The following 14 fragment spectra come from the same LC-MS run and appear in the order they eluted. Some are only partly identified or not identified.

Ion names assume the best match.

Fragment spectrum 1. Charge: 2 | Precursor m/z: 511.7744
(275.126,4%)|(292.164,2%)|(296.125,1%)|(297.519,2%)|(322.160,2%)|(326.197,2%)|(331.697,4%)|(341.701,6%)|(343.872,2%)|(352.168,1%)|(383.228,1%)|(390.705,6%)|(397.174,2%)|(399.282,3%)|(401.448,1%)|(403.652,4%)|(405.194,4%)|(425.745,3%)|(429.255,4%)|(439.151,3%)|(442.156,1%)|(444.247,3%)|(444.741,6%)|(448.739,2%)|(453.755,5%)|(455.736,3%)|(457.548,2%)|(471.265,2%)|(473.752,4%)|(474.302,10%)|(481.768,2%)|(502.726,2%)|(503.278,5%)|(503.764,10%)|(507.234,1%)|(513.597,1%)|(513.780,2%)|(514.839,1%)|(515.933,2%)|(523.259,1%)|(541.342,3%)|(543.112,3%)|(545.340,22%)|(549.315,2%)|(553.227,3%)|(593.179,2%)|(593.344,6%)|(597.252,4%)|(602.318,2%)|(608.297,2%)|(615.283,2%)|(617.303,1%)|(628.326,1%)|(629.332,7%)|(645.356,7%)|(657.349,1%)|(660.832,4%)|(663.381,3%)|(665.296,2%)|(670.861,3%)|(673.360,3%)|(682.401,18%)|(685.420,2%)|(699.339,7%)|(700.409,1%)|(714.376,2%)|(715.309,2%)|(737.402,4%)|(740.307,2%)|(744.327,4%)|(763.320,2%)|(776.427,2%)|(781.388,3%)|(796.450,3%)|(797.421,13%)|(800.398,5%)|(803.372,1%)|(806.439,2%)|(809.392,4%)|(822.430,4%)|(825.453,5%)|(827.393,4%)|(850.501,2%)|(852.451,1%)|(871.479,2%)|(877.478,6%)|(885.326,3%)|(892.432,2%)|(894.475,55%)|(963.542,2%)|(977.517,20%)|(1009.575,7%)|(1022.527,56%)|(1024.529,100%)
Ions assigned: no assignments
Call: no confident match
Measured neutral mass: 1021.534 Da

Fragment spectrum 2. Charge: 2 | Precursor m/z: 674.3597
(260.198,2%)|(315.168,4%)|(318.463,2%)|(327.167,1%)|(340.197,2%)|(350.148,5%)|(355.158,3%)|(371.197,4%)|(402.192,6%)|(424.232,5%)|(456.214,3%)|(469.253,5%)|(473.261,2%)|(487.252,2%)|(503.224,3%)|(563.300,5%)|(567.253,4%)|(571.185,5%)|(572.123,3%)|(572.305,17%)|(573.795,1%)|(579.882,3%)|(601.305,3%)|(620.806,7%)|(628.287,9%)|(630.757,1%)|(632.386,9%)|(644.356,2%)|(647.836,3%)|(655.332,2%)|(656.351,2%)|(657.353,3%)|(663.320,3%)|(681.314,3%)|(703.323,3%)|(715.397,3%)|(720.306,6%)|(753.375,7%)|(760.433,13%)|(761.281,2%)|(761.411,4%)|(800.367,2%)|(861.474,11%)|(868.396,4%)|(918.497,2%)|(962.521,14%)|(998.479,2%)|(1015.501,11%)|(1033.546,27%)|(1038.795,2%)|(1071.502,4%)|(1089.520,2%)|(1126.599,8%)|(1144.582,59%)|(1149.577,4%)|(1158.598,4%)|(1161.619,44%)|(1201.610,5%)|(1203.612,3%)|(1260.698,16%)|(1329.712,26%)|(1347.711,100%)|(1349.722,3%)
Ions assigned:
y2 260.20
y6 760.43
y7 861.47
y8 962.52
y9 1033.55
y10 1161.62
y11 1260.70
b3 315.17
b5 487.25
b11 1201.61
b11^2+ 601.31
y10-NH3 1144.58
y10-H2O^2+ 572.31
b10-NH3 1071.50
p 1347.71
Call: SVQATTENKELK (0.99)
Mods: none
Error: +0.5 ppm
Measured neutral mass: 1346.705 Da

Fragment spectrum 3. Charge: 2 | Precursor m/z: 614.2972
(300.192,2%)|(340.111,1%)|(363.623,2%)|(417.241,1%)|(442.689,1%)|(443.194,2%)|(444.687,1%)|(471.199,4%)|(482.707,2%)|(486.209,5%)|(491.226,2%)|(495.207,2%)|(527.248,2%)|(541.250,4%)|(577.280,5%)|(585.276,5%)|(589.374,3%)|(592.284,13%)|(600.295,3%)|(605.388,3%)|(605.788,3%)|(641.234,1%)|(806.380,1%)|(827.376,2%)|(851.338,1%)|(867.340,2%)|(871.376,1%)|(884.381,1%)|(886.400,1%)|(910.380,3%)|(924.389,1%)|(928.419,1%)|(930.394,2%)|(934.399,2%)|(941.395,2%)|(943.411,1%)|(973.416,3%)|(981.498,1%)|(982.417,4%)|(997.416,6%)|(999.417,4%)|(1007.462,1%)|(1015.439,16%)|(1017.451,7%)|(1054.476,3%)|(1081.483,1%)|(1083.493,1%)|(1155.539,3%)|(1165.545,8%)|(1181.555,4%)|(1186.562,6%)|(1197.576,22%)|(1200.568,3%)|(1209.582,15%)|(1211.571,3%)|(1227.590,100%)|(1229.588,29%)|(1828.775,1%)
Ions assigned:
y7 871.38
y8 928.42
y9 1015.44
b3 300.19
b9 934.40
b10 1081.48
y8-H2O 910.38
y9-H2O 997.42
p-NH3^2+ 605.79
p 1227.59
Call: IVSGDEEGFFK (0.90)
Mods: none
Error: -1.7 ppm
Measured neutral mass: 1226.580 Da

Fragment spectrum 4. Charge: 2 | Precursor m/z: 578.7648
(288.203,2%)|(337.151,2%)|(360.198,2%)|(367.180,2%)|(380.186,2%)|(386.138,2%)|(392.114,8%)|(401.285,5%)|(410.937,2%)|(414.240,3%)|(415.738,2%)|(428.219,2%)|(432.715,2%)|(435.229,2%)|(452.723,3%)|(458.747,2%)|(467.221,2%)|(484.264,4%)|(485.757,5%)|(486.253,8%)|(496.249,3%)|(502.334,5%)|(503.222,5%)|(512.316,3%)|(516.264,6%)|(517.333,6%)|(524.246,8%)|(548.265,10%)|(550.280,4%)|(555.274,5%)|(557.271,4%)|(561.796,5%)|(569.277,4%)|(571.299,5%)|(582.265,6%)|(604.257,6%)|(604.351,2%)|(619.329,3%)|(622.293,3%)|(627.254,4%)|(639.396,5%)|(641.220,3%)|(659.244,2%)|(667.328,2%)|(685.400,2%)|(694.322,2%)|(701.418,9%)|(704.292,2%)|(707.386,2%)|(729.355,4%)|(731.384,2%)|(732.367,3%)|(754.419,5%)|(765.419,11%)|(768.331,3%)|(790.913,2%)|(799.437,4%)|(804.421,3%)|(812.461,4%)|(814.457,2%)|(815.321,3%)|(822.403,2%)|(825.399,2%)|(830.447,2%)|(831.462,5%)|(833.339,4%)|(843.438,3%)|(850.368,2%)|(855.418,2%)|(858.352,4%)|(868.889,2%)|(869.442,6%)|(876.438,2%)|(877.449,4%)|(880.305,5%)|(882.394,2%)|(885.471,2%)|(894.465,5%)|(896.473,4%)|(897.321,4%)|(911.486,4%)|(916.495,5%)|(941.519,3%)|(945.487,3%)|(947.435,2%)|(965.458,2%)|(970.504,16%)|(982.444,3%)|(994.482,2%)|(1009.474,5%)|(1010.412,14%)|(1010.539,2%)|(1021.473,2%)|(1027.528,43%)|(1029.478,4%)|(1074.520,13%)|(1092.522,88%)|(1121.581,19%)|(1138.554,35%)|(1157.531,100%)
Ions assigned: no assignments
Call: unknown
Measured neutral mass: 1155.515 Da
Seems to contain ions of: GAGTDDHTLIR (2+), giving y2 288.20, y3 401.29, y4 502.33, y5 639.40, y6 754.42, y7 869.44

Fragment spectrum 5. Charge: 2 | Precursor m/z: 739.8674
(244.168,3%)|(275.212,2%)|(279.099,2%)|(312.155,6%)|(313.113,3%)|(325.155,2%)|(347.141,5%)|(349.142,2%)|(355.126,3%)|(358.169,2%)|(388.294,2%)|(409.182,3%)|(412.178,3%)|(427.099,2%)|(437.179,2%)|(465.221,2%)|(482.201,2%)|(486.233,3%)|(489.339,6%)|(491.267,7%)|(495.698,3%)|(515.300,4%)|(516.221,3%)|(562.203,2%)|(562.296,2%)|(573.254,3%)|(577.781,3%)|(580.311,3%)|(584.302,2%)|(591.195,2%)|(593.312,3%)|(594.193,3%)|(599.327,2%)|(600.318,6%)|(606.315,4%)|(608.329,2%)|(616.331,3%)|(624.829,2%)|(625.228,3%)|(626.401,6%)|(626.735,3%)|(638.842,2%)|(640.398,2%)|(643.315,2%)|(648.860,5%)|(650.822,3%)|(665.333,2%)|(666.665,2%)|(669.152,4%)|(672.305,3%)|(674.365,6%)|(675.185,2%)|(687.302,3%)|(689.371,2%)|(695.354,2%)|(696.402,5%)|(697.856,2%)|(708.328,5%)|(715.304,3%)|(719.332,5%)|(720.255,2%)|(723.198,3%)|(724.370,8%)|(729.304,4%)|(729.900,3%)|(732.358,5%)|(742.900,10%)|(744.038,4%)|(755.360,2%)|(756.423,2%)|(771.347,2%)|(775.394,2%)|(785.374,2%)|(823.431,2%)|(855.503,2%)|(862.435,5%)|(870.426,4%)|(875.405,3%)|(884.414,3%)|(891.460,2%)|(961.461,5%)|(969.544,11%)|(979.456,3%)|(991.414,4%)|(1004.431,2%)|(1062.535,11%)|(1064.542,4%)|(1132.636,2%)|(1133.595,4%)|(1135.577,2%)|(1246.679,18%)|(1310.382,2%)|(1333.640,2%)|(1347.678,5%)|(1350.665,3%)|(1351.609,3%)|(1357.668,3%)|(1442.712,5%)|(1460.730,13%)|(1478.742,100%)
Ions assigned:
y2 275.21
y3 388.29
y4 489.34
y5 626.40
y8 969.54
y11 1347.68
b3 347.14
b5 625.23
b8^2+ 495.70
y11-H2O^2+ 665.33
p 1478.74
Call: MTNYDVEHTIKK (0.90)
Mods: none
Error: -2.2 ppm
Measured neutral mass: 1477.720 Da

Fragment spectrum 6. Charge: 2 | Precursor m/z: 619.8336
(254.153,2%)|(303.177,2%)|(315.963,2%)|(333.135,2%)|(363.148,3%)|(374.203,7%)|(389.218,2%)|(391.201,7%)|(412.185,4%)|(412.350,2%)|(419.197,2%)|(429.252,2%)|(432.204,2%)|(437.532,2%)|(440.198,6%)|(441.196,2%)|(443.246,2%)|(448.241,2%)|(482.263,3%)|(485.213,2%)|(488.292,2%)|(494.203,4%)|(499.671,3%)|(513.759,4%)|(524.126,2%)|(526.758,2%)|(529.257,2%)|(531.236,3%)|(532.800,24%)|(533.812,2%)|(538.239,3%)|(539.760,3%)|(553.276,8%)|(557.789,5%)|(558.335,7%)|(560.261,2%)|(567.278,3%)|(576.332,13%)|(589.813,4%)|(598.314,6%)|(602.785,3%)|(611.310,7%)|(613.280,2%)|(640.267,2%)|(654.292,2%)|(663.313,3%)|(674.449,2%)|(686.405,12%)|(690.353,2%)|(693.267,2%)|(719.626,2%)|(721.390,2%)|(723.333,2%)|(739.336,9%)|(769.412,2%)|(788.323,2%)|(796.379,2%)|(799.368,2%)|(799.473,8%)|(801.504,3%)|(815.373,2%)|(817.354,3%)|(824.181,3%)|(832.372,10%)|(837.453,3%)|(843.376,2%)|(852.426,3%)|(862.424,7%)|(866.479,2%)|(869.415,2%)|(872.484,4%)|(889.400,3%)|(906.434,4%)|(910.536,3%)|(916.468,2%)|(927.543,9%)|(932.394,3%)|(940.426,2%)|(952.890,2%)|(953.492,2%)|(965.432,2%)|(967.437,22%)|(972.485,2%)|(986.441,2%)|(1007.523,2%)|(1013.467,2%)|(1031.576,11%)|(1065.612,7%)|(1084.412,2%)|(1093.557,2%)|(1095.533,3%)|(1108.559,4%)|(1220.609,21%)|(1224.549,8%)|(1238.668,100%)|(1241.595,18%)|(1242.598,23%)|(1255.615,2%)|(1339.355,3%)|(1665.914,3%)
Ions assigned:
y3 303.18
y6 558.34
y7 686.41
y8 799.47
y9 927.54
y10^2+ 532.80
b5 553.28
b10 1007.52
b6-H2O 663.31
p-NH3^2+ 611.31
Call: SSHQLQALAAGR (0.99)
Mods: none
Error: -0.1 ppm
Measured neutral mass: 1237.653 Da

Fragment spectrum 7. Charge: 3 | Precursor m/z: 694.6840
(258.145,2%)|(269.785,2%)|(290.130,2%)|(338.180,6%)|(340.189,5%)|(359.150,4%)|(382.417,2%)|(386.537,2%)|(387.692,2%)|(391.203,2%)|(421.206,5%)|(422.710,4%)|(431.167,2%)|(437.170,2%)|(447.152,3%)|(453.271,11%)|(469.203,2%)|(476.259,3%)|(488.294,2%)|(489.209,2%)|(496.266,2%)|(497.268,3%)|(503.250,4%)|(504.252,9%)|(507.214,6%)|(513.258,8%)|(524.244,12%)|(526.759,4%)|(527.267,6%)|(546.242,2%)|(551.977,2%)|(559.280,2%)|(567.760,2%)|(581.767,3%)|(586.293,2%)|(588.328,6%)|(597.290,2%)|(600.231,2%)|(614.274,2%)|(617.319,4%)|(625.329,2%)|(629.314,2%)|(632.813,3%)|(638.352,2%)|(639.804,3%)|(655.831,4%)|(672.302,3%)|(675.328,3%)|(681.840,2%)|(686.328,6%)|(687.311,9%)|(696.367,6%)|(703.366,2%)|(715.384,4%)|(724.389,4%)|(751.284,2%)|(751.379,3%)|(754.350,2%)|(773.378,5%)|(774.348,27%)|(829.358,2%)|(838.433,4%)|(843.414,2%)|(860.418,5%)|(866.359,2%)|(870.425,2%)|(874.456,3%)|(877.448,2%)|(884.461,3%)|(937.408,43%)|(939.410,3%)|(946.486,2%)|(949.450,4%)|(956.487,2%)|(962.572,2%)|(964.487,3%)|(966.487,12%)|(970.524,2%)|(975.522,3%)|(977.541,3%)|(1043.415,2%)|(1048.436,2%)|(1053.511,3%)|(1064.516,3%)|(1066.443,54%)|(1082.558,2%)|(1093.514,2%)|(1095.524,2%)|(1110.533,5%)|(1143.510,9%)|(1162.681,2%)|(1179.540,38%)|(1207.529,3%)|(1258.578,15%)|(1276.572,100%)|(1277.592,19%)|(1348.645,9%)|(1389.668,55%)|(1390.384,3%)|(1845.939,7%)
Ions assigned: no assignments
Call: no reliable match
Measured neutral mass: 2081.030 Da

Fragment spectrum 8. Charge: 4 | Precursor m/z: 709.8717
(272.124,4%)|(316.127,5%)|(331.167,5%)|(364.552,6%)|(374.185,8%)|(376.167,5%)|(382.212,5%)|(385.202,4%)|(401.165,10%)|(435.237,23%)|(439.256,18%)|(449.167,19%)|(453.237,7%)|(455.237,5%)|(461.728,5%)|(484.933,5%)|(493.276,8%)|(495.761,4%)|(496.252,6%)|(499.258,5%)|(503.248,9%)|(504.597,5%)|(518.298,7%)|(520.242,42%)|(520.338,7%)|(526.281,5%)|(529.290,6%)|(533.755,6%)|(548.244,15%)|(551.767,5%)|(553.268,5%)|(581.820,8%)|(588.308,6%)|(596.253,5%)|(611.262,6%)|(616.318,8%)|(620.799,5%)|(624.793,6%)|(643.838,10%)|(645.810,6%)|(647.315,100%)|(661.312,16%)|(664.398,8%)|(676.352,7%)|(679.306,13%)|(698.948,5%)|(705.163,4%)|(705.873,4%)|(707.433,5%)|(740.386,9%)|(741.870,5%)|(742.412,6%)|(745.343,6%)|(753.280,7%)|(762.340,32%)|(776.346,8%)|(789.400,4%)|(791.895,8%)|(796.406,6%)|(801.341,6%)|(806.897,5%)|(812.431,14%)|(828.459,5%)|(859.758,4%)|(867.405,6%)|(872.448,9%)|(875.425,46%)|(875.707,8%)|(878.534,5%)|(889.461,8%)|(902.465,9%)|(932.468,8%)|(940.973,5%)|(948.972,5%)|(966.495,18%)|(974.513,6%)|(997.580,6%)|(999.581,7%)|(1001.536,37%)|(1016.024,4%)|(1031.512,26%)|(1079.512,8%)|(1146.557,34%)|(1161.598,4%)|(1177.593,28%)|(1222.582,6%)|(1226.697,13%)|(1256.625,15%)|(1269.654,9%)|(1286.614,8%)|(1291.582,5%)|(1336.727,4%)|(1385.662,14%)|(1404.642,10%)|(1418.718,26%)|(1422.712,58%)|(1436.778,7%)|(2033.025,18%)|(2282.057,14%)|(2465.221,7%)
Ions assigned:
y8 997.58
y10 1226.70
y16^2+ 966.50
y17^2+ 1016.02
b11 1385.66
b12^2+ 741.87
b16^2+ 948.97
b21^3+ 859.76
y11-H2O 1336.73
b6-NH3 789.40
Call: FRKPYNVESYTPQTQGKYEFILK (0.90)
Mods: none
Error: -0.7 ppm
Measured neutral mass: 2835.458 Da

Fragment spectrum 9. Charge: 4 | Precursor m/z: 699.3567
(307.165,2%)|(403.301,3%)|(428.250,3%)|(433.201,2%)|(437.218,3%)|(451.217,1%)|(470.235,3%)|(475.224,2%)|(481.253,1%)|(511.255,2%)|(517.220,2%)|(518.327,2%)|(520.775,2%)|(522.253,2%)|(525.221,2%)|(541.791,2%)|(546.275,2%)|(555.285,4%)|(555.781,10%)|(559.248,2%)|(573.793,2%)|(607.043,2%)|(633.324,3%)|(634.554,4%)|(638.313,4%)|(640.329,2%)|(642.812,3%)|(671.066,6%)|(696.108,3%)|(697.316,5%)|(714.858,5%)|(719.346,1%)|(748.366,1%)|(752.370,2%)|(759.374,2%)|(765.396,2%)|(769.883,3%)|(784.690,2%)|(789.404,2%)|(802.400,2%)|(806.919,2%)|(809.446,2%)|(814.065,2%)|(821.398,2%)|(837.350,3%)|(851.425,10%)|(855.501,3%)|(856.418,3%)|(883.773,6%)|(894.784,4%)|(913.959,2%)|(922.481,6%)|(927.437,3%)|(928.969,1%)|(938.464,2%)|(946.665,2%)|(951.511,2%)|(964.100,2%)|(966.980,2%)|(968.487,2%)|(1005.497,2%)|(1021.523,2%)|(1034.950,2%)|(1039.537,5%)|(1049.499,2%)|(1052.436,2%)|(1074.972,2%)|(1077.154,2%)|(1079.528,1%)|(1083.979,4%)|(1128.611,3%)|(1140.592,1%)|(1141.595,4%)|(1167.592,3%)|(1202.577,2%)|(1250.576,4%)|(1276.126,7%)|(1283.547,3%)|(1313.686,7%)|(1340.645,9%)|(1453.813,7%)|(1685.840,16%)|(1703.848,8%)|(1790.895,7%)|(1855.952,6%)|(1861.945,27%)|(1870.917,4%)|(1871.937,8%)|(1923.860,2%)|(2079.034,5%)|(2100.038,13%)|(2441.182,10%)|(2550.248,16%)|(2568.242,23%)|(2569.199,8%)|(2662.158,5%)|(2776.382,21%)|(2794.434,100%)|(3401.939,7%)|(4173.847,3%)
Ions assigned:
y3 403.30
y4 518.33
y7 855.50
y7^2+ 428.25
y10 1128.61
y12 1313.69
y13^2+ 714.86
y16 1685.84
y17 1871.94
y19^3+ 719.35
y21^3+ 814.07
y22 2568.24
y22^4+ 642.81
b8^2+ 555.29
b13^2+ 769.88
y22-H2O 2550.25
y22-NH3^2+ 1276.13
b8-H2O^2+ 546.28
Call: LIQFHFHWGSLDGQGSEHTVDKKK (0.99)
Mods: none
Error: -0.4 ppm
Measured neutral mass: 2793.398 Da

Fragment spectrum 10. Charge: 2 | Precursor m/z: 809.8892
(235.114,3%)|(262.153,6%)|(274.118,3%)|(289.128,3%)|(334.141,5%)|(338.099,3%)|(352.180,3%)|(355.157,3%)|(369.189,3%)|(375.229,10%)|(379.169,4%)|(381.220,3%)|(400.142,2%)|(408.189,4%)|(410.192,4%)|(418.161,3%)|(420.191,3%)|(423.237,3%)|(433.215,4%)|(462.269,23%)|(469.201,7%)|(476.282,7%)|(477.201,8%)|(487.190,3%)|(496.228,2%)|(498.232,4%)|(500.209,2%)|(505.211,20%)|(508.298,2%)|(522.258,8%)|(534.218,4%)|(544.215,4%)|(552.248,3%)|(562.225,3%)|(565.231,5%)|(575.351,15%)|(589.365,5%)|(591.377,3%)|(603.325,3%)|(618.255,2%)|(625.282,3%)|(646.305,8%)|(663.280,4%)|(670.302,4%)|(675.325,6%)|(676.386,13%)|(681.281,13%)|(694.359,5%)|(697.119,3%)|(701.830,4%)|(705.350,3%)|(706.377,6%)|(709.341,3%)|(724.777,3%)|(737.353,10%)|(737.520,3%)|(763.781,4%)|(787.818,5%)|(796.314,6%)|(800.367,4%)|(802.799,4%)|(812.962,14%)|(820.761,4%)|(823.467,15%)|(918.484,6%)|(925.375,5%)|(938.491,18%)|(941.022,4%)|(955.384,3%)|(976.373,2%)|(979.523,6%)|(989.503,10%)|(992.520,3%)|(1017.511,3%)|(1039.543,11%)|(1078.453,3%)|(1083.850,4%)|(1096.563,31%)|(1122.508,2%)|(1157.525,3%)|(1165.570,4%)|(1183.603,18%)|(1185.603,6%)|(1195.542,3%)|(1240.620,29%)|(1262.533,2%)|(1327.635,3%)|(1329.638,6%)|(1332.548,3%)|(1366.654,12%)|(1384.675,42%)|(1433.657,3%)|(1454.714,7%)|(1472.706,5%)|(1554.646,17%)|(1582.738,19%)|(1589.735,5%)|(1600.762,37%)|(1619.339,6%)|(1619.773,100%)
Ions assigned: no assignments
Call: unassigned
Measured neutral mass: 1617.764 Da

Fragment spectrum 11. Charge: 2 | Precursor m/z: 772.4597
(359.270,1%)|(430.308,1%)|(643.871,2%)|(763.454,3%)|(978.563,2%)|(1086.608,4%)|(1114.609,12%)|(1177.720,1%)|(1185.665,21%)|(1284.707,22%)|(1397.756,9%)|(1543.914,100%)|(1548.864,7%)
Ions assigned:
y3 359.27
y4 430.31
y11 1177.72
b10 1114.61
b11 1185.67
b12 1284.71
p-H2O^2+ 763.45
Call: [Gln->pyro-Glu]-QVRPIVGPFHAVLK (0.90)
Mods: cyclisation to pyroglutamate on the N-terminus
Error: +0.9 ppm
Measured neutral mass: 1542.905 Da

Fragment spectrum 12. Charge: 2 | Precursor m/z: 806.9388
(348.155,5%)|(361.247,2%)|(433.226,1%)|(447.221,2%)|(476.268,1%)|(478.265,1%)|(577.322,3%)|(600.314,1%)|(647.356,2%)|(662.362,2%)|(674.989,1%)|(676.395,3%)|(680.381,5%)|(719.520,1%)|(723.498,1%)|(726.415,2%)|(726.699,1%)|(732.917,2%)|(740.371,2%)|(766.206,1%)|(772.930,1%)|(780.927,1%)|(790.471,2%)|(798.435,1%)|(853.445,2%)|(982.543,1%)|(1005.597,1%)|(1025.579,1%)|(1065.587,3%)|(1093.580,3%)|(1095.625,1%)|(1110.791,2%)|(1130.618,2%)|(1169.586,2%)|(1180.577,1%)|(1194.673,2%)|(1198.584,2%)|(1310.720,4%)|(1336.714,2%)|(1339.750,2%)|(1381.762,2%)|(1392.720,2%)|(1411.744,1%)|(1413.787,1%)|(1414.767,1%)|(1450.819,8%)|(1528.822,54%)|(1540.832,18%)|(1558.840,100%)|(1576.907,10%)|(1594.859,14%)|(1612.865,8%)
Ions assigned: no assignments
Call: none found
Measured neutral mass: 1611.863 Da

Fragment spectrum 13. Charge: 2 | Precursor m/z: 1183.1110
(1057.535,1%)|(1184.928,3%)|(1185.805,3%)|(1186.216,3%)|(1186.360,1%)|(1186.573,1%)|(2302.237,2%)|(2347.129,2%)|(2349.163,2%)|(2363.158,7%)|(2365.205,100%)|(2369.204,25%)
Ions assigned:
p 2365.21
Call: NNNEKDM[Oxidation]ALTAFVLISLQEAK (0.60)
Measured neutral mass: 2364.207 Da

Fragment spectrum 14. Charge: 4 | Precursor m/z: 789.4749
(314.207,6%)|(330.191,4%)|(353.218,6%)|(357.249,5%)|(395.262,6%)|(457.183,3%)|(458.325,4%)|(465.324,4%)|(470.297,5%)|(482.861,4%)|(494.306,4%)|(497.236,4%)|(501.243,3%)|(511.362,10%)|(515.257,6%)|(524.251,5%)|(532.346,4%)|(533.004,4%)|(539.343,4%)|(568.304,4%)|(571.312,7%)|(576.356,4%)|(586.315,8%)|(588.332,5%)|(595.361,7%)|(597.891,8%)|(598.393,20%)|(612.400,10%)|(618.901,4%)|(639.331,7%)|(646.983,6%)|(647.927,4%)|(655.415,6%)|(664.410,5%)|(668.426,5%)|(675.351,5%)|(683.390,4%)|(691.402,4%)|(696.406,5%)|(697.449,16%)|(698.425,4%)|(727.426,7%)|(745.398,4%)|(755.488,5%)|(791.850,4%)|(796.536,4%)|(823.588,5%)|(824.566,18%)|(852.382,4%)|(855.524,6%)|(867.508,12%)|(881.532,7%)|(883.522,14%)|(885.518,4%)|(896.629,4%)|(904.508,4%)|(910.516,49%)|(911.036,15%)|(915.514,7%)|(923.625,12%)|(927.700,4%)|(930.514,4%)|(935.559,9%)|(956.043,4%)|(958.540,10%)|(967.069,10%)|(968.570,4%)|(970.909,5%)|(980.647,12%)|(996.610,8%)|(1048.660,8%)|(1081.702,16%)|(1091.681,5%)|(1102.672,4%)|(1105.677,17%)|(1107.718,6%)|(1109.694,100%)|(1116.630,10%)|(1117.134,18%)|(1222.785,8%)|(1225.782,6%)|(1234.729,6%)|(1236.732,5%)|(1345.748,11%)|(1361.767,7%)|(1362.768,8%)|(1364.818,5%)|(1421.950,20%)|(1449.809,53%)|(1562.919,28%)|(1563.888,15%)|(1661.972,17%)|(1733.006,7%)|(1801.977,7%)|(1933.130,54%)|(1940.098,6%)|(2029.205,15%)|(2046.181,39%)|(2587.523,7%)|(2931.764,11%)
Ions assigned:
y3 357.25
y4 494.31
y5 595.36
y8 935.56
y9 1048.66
y10 1105.68
y11 1234.73
y12 1362.77
y13 1449.81
y14 1562.92
y15 1661.97
y16 1733.01
y17^2+ 910.52
y18 1933.13
y18^2+ 967.07
y19 2046.18
y21^2+ 1116.63
b3 314.21
b6 598.39
b8 824.57
b9 923.63
b10 980.65
b11 1109.69
b12 1222.79
b13^2+ 668.43
y6-NH3 691.40
y12-NH3 1345.75
y18-NH3^2+ 958.54
y19-NH3 2029.21
b4-H2O 395.26
b11-H2O 1091.68
a11 1081.70
y21^2+ isotope 1117.13
Call: ILSVKGLLVGEILSAVLSQEGINILTHLPK (0.99)
Mods: none
Error: -1.1 ppm
Measured neutral mass: 3153.870 Da

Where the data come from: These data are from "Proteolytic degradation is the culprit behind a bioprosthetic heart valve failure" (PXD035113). Biological source: Homo sapiens. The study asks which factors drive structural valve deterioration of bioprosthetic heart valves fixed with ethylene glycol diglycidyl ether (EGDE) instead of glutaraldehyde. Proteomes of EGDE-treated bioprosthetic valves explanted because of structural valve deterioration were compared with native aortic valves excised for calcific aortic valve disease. Peptides were generated by digestion with trypsin. Instrument of acquisition: maXis.